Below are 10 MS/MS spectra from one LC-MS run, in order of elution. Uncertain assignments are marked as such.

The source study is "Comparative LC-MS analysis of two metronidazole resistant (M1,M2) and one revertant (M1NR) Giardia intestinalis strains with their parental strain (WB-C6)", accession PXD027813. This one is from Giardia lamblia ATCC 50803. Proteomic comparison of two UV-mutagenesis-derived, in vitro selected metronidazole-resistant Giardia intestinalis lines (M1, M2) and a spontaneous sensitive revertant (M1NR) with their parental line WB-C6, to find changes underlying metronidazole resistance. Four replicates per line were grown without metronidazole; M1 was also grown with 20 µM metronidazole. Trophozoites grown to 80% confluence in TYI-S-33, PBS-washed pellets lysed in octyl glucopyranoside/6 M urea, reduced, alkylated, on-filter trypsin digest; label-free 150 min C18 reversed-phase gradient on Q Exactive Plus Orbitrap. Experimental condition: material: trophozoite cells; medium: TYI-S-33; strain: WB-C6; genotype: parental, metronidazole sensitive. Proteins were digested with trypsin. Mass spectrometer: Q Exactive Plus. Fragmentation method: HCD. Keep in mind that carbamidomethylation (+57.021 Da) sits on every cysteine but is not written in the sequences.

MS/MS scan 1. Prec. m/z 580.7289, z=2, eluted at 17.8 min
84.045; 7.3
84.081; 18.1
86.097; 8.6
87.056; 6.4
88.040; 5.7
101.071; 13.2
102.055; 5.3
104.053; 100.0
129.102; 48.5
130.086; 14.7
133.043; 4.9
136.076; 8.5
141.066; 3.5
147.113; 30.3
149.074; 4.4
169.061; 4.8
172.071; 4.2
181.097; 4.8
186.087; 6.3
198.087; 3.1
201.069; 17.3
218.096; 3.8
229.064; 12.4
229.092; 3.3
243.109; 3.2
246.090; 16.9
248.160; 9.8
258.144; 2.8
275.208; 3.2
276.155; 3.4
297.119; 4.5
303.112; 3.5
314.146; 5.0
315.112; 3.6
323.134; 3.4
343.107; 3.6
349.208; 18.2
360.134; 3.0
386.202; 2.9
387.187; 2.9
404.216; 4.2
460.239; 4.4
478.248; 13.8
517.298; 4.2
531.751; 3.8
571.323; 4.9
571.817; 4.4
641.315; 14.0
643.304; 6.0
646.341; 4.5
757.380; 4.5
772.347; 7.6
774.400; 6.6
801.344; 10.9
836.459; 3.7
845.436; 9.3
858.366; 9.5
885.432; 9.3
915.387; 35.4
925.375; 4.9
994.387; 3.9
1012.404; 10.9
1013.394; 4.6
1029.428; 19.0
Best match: MNGGCYEMAK
Confidence: 65%
Runners-up: none of these, 35%
Precursor neutral mass: 1159.443 Da
Fragment ions:
84.045; 7.3 <imm. E-H2O>
84.081; 18.1 <imm. K-NH3>
86.097; 8.6 <unknown>
87.056; 6.4 <imm. N>
88.040; 5.7 <unknown>
101.071; 13.2 <unknown>
102.055; 5.3 <imm. E>
104.053; 100.0 <imm. M>
129.102; 48.5 <y1-H2O>
130.086; 14.7 <y1-NH3>
133.043; 4.9 <imm. C(cam)>
136.076; 8.5 <imm. Y>
141.066; 3.5 <unknown>
147.113; 30.3 <y1>
149.074; 4.4 <unknown>
169.061; 4.8 <unknown>
172.071; 4.2 <NG internal>
181.097; 4.8 <unknown>
186.087; 6.3 <unknown>
198.087; 3.1 <unknown>
201.069; 17.3 <unknown>
218.096; 3.8 <a2>
229.064; 12.4 <b2-NH3>
229.092; 3.3 <NGG internal>
243.109; 3.2 <unknown>
246.090; 16.9 <b2>
248.160; 9.8 <unknown>
258.144; 2.8 <unknown>
275.208; 3.2 <unknown>
276.155; 3.4 <unknown>
297.119; 4.5 <unknown>
303.112; 3.5 <b3>
314.146; 5.0 <unknown>
315.112; 3.6 <unknown>
323.134; 3.4 <unknown>
343.107; 3.6 <b4-NH3>
349.208; 18.2 <unknown>
360.134; 3.0 <b4>
386.202; 2.9 <unknown>
387.187; 2.9 <unknown>
404.216; 4.2 <unknown>
460.239; 4.4 <unknown>
478.248; 13.8 <unknown>
517.298; 4.2 <unknown>
531.751; 3.8 <unknown>
571.323; 4.9 <unknown>
571.817; 4.4 <unknown>
641.315; 14.0 <unknown>
643.304; 6.0 <unknown>
646.341; 4.5 <unknown>
757.380; 4.5 <unknown>
772.347; 7.6 <unknown>
774.400; 6.6 <unknown>
801.344; 10.9 <unknown>
836.459; 3.7 <unknown>
845.436; 9.3 <unknown>
858.366; 9.5 <unknown>
885.432; 9.3 <unknown>
915.387; 35.4 <unknown>
925.375; 4.9 <unknown>
994.387; 3.9 <unknown>
1012.404; 10.9 <unknown>
1013.394; 4.6 <unknown>
1029.428; 19.0 <unknown>

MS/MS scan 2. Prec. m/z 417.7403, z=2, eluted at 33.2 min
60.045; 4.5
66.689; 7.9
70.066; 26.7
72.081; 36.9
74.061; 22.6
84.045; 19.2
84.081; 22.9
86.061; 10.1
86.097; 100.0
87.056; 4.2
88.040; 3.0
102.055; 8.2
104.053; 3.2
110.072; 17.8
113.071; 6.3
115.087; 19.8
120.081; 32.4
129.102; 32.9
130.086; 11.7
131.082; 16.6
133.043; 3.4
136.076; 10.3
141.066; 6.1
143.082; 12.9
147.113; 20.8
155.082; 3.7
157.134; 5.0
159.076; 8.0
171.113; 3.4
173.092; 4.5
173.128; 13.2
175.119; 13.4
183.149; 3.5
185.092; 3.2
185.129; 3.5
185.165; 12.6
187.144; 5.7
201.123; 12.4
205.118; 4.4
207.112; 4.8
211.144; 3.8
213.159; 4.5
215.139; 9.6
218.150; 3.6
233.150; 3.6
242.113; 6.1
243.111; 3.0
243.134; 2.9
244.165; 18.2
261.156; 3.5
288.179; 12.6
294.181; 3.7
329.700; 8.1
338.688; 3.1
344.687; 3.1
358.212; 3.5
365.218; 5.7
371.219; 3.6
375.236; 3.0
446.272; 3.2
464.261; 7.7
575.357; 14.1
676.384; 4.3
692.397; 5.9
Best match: GTTPIFAK
Confidence: 80%
Runners-up: none of these, 20%
Precursor neutral mass: 833.466 Da
Fragment ions:
60.045; 4.5 <unknown>
66.689; 7.9 <unknown>
70.066; 26.7 <imm. P>
72.081; 36.9 <unknown>
74.061; 22.6 <imm. T>
84.045; 19.2 <unknown>
84.081; 22.9 <imm. K-NH3>
86.061; 10.1 <unknown>
86.097; 100.0 <imm. L/I>
87.056; 4.2 <unknown>
88.040; 3.0 <unknown>
102.055; 8.2 <unknown>
104.053; 3.2 <unknown>
110.072; 17.8 <unknown>
113.071; 6.3 <unknown>
115.087; 19.8 <unknown>
120.081; 32.4 <imm. F>
129.102; 32.9 <y1-H2O>
130.086; 11.7 <y1-NH3>
131.082; 16.6 <a2>
133.043; 3.4 <unknown>
136.076; 10.3 <unknown>
141.066; 6.1 <b2-H2O>
143.082; 12.9 <unknown>
147.113; 20.8 <y1>
155.082; 3.7 <unknown>
157.134; 5.0 <unknown>
159.076; 8.0 <b2>
171.113; 3.4 <unknown>
173.092; 4.5 <unknown>
173.128; 13.2 <unknown>
175.119; 13.4 <unknown>
183.149; 3.5 <PI-CO internal>
185.092; 3.2 <unknown>
185.129; 3.5 <unknown>
185.165; 12.6 <unknown>
187.144; 5.7 <unknown>
201.123; 12.4 <y2-NH3>
205.118; 4.4 <unknown>
207.112; 4.8 <unknown>
211.144; 3.8 <PI internal>
213.159; 4.5 <unknown>
215.139; 9.6 <unknown>
218.150; 3.6 <y2>
233.150; 3.6 <unknown>
242.113; 6.1 <b3-H2O>
243.111; 3.0 <unknown>
243.134; 2.9 <unknown>
244.165; 18.2 <unknown>
261.156; 3.5 <unknown>
288.179; 12.6 <y5(2+)>
294.181; 3.7 <unknown>
329.700; 8.1 <y6-H2O(2+)>
338.688; 3.1 <unknown>
344.687; 3.1 <unknown>
358.212; 3.5 <PIF internal>
365.218; 5.7 <y3>
371.219; 3.6 <unknown>
375.236; 3.0 <unknown>
446.272; 3.2 <unknown>
464.261; 7.7 <unknown>
575.357; 14.1 <y5>
676.384; 4.3 <unknown>
692.397; 5.9 <unknown>

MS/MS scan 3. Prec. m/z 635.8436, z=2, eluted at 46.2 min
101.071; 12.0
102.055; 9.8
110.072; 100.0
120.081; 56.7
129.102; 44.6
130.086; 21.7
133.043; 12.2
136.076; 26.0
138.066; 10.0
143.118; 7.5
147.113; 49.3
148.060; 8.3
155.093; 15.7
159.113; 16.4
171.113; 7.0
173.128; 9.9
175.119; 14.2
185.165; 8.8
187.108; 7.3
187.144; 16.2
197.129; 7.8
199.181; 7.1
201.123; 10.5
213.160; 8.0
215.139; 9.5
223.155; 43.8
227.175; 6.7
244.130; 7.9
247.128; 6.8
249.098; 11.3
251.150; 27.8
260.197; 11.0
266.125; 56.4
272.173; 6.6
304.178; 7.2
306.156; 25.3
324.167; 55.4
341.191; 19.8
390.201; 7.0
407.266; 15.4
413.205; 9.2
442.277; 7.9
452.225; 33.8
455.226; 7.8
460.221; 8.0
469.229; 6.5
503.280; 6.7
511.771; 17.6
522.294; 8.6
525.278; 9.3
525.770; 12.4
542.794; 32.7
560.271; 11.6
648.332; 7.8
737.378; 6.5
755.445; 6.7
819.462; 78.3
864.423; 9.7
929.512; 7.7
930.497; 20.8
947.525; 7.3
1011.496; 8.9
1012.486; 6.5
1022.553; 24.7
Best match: LSKAYWDFIK
Confidence: 65%
Runners-up: none of these, 35%
Precursor neutral mass: 1269.673 Da
Fragment ions:
101.071; 12.0 <unknown>
102.055; 9.8 <unknown>
110.072; 100.0 <unknown>
120.081; 56.7 <imm. F>
129.102; 44.6 <y1-H2O>
130.086; 21.7 <y1-NH3>
133.043; 12.2 <unknown>
136.076; 26.0 <imm. Y>
138.066; 10.0 <unknown>
143.118; 7.5 <unknown>
147.113; 49.3 <y1>
148.060; 8.3 <unknown>
155.093; 15.7 <unknown>
159.113; 16.4 <unknown>
171.113; 7.0 <unknown>
173.128; 9.9 <a2>
175.119; 14.2 <unknown>
185.165; 8.8 <unknown>
187.108; 7.3 <unknown>
187.144; 16.2 <unknown>
197.129; 7.8 <unknown>
199.181; 7.1 <unknown>
201.123; 10.5 <b2>
213.160; 8.0 <unknown>
215.139; 9.5 <unknown>
223.155; 43.8 <unknown>
227.175; 6.7 <unknown>
244.130; 7.9 <unknown>
247.128; 6.8 <unknown>
249.098; 11.3 <unknown>
251.150; 27.8 <unknown>
260.197; 11.0 <y2>
266.125; 56.4 <unknown>
272.173; 6.6 <unknown>
304.178; 7.2 <unknown>
306.156; 25.3 <unknown>
324.167; 55.4 <unknown>
341.191; 19.8 <unknown>
390.201; 7.0 <unknown>
407.266; 15.4 <y3>
413.205; 9.2 <unknown>
442.277; 7.9 <unknown>
452.225; 33.8 <unknown>
455.226; 7.8 <unknown>
460.221; 8.0 <unknown>
469.229; 6.5 <unknown>
503.280; 6.7 <unknown>
511.771; 17.6 <unknown>
522.294; 8.6 <y4>
525.278; 9.3 <unknown>
525.770; 12.4 <unknown>
542.794; 32.7 <unknown>
560.271; 11.6 <unknown>
648.332; 7.8 <unknown>
737.378; 6.5 <unknown>
755.445; 6.7 <unknown>
819.462; 78.3 <unknown>
864.423; 9.7 <b7>
929.512; 7.7 <unknown>
930.497; 20.8 <unknown>
947.525; 7.3 <unknown>
1011.496; 8.9 <b8>
1012.486; 6.5 <unknown>
1022.553; 24.7 <unknown>

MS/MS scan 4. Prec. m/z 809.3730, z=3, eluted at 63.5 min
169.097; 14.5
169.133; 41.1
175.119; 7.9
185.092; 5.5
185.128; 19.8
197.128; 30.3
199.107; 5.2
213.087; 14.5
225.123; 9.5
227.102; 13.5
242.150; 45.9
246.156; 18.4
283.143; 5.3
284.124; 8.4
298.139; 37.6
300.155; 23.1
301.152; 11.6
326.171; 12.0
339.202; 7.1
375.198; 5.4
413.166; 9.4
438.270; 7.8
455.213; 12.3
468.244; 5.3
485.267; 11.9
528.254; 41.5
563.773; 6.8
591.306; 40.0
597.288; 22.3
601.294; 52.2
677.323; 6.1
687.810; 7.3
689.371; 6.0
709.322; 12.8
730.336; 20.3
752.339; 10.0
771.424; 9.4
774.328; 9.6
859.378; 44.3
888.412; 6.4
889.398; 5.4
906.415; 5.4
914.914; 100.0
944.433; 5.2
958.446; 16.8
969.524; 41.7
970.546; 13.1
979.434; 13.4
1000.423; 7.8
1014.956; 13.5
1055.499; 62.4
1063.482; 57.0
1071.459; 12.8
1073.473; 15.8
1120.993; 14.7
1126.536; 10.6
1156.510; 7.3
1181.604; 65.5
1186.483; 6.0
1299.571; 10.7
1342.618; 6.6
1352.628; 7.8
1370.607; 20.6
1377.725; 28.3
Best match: no confident match
Precursor neutral mass: 2425.097 Da

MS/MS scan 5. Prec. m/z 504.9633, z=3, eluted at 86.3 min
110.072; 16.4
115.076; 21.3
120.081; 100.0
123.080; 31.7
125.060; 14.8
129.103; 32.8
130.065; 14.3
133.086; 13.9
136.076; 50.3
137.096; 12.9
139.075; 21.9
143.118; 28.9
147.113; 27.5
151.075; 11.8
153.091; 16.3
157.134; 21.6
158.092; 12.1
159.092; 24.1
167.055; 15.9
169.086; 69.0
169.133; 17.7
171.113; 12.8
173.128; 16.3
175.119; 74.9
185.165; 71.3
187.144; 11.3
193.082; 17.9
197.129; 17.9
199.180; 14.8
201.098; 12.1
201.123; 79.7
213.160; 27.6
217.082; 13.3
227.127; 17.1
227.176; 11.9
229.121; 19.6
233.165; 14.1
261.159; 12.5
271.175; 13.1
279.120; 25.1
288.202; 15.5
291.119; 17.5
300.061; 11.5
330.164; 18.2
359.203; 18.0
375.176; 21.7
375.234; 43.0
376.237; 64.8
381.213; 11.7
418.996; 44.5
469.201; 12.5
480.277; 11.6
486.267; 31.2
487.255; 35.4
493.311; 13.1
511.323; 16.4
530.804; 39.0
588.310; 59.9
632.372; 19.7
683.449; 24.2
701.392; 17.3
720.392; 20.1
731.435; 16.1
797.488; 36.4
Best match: QLVGLISTLTQSPR
Confidence: 45%
Runners-up: QLVGLLSTLTQSPR, 45%
Precursor neutral mass: 1511.868 Da
Fragment ions (best match):
110.072; 16.4 <unknown>
115.076; 21.3 <unknown>
120.081; 100.0 <unknown>
123.080; 31.7 <unknown>
125.060; 14.8 <unknown>
129.103; 32.8 <unknown>
130.065; 14.3 <unknown>
133.086; 13.9 <unknown>
136.076; 50.3 <unknown>
137.096; 12.9 <unknown>
139.075; 21.9 <unknown>
143.118; 28.9 <unknown>
147.113; 27.5 <unknown>
151.075; 11.8 <unknown>
153.091; 16.3 <unknown>
157.134; 21.6 <unknown>
158.092; 12.1 <y1-NH3>
159.092; 24.1 <unknown>
167.055; 15.9 <unknown>
169.086; 69.0 <unknown>
169.133; 17.7 <unknown>
171.113; 12.8 <unknown>
173.128; 16.3 <unknown>
175.119; 74.9 <y1>
185.165; 71.3 <unknown>
187.144; 11.3 <unknown>
193.082; 17.9 <unknown>
197.129; 17.9 <unknown>
199.180; 14.8 <unknown>
201.098; 12.1 <unknown>
201.123; 79.7 <unknown>
213.160; 27.6 <unknown>
217.082; 13.3 <unknown>
227.127; 17.1 <unknown>
227.176; 11.9 <unknown>
229.121; 19.6 <unknown>
233.165; 14.1 <unknown>
261.159; 12.5 <unknown>
271.175; 13.1 <unknown>
279.120; 25.1 <unknown>
288.202; 15.5 <unknown>
291.119; 17.5 <unknown>
300.061; 11.5 <unknown>
330.164; 18.2 <unknown>
359.203; 18.0 <y3>
375.176; 21.7 <unknown>
375.234; 43.0 <unknown>
376.237; 64.8 <unknown>
381.213; 11.7 <b4-NH3>
418.996; 44.5 <unknown>
469.201; 12.5 <unknown>
480.277; 11.6 <unknown>
486.267; 31.2 <unknown>
487.255; 35.4 <unknown>
493.311; 13.1 <b5-H2O>
511.323; 16.4 <b5>
530.804; 39.0 <unknown>
588.310; 59.9 <y5>
632.372; 19.7 <unknown>
683.449; 24.2 <unknown>
701.392; 17.3 <y6>
720.392; 20.1 <unknown>
731.435; 16.1 <unknown>
797.488; 36.4 <unknown>

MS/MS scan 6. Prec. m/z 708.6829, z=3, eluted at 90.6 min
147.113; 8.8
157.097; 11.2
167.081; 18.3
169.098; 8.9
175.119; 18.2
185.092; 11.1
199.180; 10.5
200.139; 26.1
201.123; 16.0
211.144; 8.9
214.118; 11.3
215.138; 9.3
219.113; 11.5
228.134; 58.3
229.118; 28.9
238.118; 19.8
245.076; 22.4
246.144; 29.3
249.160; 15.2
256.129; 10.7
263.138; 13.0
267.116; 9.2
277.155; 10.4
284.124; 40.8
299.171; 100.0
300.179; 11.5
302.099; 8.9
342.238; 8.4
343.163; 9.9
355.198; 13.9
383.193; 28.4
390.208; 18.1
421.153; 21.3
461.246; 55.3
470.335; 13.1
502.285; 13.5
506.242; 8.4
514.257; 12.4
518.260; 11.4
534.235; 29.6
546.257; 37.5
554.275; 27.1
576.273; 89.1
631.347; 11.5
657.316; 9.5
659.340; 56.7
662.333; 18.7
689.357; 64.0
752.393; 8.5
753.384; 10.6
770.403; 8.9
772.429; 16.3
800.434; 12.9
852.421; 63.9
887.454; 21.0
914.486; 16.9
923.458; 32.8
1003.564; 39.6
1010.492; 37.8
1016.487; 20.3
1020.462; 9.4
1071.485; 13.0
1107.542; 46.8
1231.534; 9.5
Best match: PADVYLIDEPSAYLDASQR via the M+1 peak
Confidence: 90%
Modified residues: none; Precursor neutral mass: 2123.027 Da (M+1 peak)
Fragment ions:
147.113; 8.8 <unknown>
157.097; 11.2 <PS-CO internal>
167.081; 18.3 <PS-H2O internal>
169.098; 8.9 <b2>
175.119; 18.2 <y1>
185.092; 11.1 <PS internal>
199.180; 10.5 <unknown>
200.139; 26.1 <unknown>
201.123; 16.0 <ID-CO internal>
211.144; 8.9 <unknown>
214.118; 11.3 <unknown>
215.138; 9.3 <unknown>
219.113; 11.5 <unknown>
228.134; 58.3 <unknown>
229.118; 28.9 <ID internal>
238.118; 19.8 <unknown>
245.076; 22.4 <DE internal>
246.144; 29.3 <unknown>
249.160; 15.2 <YL-CO internal>
256.129; 10.7 <a3>
263.138; 13.0 <VY internal>
267.116; 9.2 <unknown>
277.155; 10.4 <YL internal>
284.124; 40.8 <b3>
299.171; 100.0 <unknown>
300.179; 11.5 <unknown>
302.099; 8.9 <unknown>
342.238; 8.4 <unknown>
343.163; 9.9 <unknown>
355.198; 13.9 <a4>
383.193; 28.4 <b4>
390.208; 18.1 <y3>
421.153; 21.3 <unknown>
461.246; 55.3 <y4>
470.335; 13.1 <unknown>
502.285; 13.5 <unknown>
506.242; 8.4 <unknown>
514.257; 12.4 <unknown>
518.260; 11.4 <a5>
534.235; 29.6 <unknown>
546.257; 37.5 <b5>
554.275; 27.1 <y10(2+)>
576.273; 89.1 <y5>
631.347; 11.5 <a6>
657.316; 9.5 <unknown>
659.340; 56.7 <b6>
662.333; 18.7 <unknown>
689.357; 64.0 <y6>
752.393; 8.5 <unknown>
753.384; 10.6 <unknown>
770.403; 8.9 <unknown>
772.429; 16.3 <b7>
800.434; 12.9 <unknown>
852.421; 63.9 <y7>
887.454; 21.0 <b8>
914.486; 16.9 <unknown>
923.458; 32.8 <y8>
1003.564; 39.6 <unknown>
1010.492; 37.8 <y9>
1016.487; 20.3 <b9>
1020.462; 9.4 <unknown>
1071.485; 13.0 <unknown>
1107.542; 46.8 <y10>
1231.534; 9.5 <unknown>

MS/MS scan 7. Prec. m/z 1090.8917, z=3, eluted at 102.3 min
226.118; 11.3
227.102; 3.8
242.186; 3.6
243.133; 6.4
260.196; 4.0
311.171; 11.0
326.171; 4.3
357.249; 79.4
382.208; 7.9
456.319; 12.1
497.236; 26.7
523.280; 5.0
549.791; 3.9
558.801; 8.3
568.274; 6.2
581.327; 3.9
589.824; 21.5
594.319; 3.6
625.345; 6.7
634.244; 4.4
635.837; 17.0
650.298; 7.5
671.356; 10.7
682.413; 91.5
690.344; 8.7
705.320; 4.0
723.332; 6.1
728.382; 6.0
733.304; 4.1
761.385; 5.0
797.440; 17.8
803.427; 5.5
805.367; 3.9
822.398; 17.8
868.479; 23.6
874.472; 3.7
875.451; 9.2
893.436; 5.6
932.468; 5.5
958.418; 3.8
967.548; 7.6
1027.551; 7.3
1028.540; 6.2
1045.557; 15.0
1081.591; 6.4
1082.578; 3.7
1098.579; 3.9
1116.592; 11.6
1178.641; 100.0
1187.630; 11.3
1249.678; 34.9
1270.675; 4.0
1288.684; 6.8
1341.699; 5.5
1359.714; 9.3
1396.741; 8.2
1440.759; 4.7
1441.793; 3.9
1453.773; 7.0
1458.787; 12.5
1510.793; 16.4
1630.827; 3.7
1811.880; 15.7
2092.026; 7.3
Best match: no reliable match
Precursor neutral mass: 3269.653 Da

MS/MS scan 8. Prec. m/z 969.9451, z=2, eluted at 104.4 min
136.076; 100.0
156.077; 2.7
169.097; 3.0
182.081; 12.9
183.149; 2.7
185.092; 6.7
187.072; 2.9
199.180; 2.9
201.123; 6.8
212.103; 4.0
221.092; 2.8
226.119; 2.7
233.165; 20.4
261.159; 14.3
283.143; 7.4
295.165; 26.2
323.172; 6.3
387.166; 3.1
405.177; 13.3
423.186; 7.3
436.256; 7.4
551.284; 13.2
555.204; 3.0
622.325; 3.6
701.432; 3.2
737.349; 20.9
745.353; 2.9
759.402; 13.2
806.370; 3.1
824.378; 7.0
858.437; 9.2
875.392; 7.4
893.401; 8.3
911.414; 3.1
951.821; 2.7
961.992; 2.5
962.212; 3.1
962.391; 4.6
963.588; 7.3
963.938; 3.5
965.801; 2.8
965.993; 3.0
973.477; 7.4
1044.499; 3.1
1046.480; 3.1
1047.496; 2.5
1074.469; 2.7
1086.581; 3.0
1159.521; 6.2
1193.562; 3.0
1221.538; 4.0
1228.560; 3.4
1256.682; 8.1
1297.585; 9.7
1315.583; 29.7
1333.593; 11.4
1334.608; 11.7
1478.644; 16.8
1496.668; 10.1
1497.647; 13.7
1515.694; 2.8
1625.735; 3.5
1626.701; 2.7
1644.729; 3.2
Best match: unknown
Precursor neutral mass: 1937.876 Da

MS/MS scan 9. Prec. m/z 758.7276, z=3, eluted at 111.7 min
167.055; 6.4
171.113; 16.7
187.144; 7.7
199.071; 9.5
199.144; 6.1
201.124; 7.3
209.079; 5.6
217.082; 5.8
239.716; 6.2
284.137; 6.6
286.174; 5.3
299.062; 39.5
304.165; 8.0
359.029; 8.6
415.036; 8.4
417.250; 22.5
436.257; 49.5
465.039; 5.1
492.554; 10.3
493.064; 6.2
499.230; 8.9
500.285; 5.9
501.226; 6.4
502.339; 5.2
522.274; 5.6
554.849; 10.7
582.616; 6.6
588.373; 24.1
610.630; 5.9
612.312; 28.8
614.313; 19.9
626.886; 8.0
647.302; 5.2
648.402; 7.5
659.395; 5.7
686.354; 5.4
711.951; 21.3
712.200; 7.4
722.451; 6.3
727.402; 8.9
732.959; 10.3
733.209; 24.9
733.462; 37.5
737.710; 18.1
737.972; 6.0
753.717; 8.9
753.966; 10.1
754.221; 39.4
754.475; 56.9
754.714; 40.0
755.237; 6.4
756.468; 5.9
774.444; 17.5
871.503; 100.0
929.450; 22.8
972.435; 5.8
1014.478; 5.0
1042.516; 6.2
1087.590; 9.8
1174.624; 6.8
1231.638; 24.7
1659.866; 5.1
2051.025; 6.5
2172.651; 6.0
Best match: unknown
Precursor neutral mass: 2273.161 Da

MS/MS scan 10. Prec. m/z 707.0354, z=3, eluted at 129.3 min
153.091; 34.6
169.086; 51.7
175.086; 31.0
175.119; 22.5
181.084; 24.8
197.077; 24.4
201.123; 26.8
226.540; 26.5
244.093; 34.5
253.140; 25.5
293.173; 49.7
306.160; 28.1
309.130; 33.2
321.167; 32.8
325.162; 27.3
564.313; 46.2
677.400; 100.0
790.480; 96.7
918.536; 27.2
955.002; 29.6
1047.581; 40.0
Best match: NEGVTEELTVEQILEFLR
Confidence: 90%
Modified residues: none; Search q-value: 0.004; Protein match: Ankyrin repeat protein 1 (GL50803_00137684, A8BEL1); Protein's organism: Giardia intestinalis; Precursor neutral mass: 2118.084 Da
Fragment ions:
153.091; 34.6 <unknown>
169.086; 51.7 <unknown>
175.086; 31.0 <unknown>
175.119; 22.5 <y1>
181.084; 24.8 <unknown>
197.077; 24.4 <unknown>
201.123; 26.8 <VT internal>
226.540; 26.5 <unknown>
244.093; 34.5 <b2>
253.140; 25.5 <unknown>
293.173; 49.7 <unknown>
306.160; 28.1 <unknown>
309.130; 33.2 <unknown>
321.167; 32.8 <unknown>
325.162; 27.3 <unknown>
564.313; 46.2 <y4>
677.400; 100.0 <y5>
790.480; 96.7 <y6>
918.536; 27.2 <y7>
955.002; 29.6 <unknown>
1047.581; 40.0 <y8>